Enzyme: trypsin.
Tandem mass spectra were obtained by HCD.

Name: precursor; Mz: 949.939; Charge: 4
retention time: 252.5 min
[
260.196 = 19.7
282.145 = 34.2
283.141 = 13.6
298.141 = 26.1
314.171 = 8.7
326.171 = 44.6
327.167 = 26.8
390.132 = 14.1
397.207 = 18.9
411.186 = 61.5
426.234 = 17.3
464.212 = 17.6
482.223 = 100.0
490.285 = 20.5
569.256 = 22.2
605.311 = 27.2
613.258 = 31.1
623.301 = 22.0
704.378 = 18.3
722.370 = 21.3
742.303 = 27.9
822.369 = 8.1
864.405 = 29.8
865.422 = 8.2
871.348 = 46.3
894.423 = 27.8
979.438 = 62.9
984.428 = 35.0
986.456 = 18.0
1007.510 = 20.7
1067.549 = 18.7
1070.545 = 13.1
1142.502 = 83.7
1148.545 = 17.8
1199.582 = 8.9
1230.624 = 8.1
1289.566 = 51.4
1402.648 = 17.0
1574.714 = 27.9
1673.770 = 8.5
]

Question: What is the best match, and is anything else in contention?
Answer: (pyro)-QGLEAMEEILTSSEPLDPAEVGDLFYDC(cam)VDTEIK [99%]

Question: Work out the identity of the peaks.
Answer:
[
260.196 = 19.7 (y2)
282.145 = 34.2 (b3)
283.141 = 13.6 (none)
298.141 = 26.1 (internal PAE)
314.171 = 8.7 (internal LEA)
326.171 = 44.6 (internal PLD)
327.167 = 26.8 (none)
390.132 = 14.1 (internal MEE)
397.207 = 18.9 (internal LDPA)
411.186 = 61.5 (b4)
426.234 = 17.3 (none)
464.212 = 17.6 (b5-H2O)
482.223 = 100.0 (b5)
490.285 = 20.5 (y4)
569.256 = 22.2 (internal PAEVGD)
605.311 = 27.2 (y5)
613.258 = 31.1 (b6)
623.301 = 22.0 (internal PLDPAE)
704.378 = 18.3 (y6)
722.370 = 21.3 (none)
742.303 = 27.9 (b7)
822.369 = 8.1 (none)
864.405 = 29.8 (y7)
865.422 = 8.2 (none)
871.348 = 46.3 (b8)
894.423 = 27.8 (none)
979.438 = 62.9 (y8)
984.428 = 35.0 (b9)
986.456 = 18.0 (none)
1007.510 = 20.7 (none)
1067.549 = 18.7 (none)
1070.545 = 13.1 (none)
1142.502 = 83.7 (y9)
1148.545 = 17.8 (y20(2+))
1199.582 = 8.9 (none)
1230.624 = 8.1 (none)
1289.566 = 51.4 (y10)
1402.648 = 17.0 (y11)
1574.714 = 27.9 (y13)
1673.770 = 8.5 (y14)
]

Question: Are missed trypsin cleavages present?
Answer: No site was missed.